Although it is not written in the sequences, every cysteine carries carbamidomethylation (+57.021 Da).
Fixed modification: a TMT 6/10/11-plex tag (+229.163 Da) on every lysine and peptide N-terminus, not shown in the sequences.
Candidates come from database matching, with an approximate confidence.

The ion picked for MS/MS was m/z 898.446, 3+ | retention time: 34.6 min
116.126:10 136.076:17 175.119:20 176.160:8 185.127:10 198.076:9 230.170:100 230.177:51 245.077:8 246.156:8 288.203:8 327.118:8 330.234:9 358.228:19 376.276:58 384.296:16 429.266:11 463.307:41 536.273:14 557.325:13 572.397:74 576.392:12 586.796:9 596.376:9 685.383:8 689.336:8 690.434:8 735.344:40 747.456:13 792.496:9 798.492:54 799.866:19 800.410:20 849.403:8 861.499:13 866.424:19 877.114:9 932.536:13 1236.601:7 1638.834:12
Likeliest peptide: QAQQDRDEM[Oxidation]ADEVANGNLSK (0.99)
PTMs: oxidation on M9; Elemental formula: C103[13C]8H183N31[15N]2O42S; Backbone bonds with an ion: 13 of 19; Protein match: Myosin-14 (MYH14, Q7Z406); Organism: Homo sapiens; Neutral mass: 2692.316 Da; Residues the ladder does not order: R6-D7, E8-V13
Peak labels: [(376.276, "y1"), (463.307, "y2"), (576.392, "y3"), (690.434, "y4"), (747.456, "y5"), (861.499, "y6"), (932.536, "y7"), (358.228, "b1"), (429.266, "b2"), (557.325, "b3"), (685.383, "b4"), (800.410, "b5"), (536.273, "b7^2"), (330.234, "a1"), (877.114, "precursor-CH4SO^3"), (230.170, "cleaved tag")]

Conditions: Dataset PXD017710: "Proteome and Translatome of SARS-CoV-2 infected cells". The sample analysed here came from Homo sapiens. Recorded for this sample: run type: fraction series; material: cells; fraction: 1. The digesting enzyme was trypsin. Note that the data were acquired on Q Exactive HF with HCD fragmentation.